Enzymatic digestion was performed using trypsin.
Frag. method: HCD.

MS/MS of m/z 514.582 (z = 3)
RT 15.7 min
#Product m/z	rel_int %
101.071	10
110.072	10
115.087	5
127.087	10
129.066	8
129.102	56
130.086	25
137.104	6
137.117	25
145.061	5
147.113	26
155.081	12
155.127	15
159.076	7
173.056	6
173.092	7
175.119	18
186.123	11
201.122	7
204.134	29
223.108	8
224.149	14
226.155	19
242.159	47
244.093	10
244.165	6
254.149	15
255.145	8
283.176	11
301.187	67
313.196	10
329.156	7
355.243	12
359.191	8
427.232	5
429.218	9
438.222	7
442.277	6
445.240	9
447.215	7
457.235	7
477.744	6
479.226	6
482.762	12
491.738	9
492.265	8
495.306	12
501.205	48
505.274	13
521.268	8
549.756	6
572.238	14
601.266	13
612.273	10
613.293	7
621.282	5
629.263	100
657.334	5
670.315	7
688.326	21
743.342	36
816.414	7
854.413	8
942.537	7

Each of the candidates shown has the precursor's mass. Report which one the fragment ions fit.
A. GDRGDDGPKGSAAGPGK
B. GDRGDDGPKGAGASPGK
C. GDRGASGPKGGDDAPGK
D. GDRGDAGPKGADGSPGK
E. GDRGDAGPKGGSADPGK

It's D: GDRGDAGPKGADGSPGK. Per candidate, the matched b and y ions number 8 for A, 8 for B, 7 for C, 16 for D and 14 for E.

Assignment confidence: confident
Marked peaks:
m/z 101.071: int AG-CO
m/z 127.087: int GP-CO
m/z 129.066: int AG
m/z 129.102: y1-H2O
m/z 130.086: y1-NH3
m/z 145.061: a2
m/z 147.113: y1
m/z 155.081: int GP
m/z 173.056: b2
m/z 186.123: y2-H2O
m/z 204.134: y2
m/z 226.155: int PK
m/z 244.093: int GDA
m/z 283.176: y3-H2O
m/z 301.187: y3
m/z 329.156: b3
m/z 427.232: y5-H2O
m/z 445.240: y5
m/z 447.215: b10-H2O++
m/z 457.235: y10++
m/z 491.738: b11++
m/z 501.205: b5
m/z 521.268: y12++
m/z 572.238: b6
m/z 601.266: a7
m/z 612.273: b14-H2O++
m/z 613.293: y7-H2O
m/z 621.282: b14++
m/z 629.263: b7
m/z 670.315: y8-H2O
m/z 688.326: y8
m/z 816.414: y9
m/z 854.413: b9